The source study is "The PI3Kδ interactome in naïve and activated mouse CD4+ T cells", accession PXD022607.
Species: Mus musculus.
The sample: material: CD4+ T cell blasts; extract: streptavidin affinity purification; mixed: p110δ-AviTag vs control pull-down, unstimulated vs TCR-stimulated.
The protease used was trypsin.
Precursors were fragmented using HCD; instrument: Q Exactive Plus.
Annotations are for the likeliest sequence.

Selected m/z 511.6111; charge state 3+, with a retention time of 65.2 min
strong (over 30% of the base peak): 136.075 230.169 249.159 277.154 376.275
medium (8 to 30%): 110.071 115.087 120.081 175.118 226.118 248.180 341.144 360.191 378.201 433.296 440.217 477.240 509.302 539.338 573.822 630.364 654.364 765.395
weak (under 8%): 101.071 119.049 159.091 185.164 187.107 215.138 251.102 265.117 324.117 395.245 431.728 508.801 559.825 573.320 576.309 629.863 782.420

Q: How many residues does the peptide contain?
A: The peptide is 10 residues long.

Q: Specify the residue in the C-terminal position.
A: It is lysine (K).

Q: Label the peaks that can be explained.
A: 101.071 imm. Q, 136.075 imm. Y, 215.138 internal LT, 226.118 internal PQ, 230.169 tag ion, 249.159 a2, 277.154 b2, 341.144 internal PQD, 360.191 internal YLT-H2O, 376.275 y1, 378.201 internal YLT, 431.728 y5-NH3 2+, 440.217 b3, 539.338 y2, 654.364 y3, 765.395 y4-NH3, 782.420 y4

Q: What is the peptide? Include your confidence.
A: YLYLTPQDYK(+229.16), probability 0.99

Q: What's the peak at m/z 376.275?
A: That's y1 at m/z 376.275, in other words the last residue (K), charge 1+.

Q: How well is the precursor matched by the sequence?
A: The mass error is -0.7 ppm, as the calculated m/z is 511.6115.

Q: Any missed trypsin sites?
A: It has none.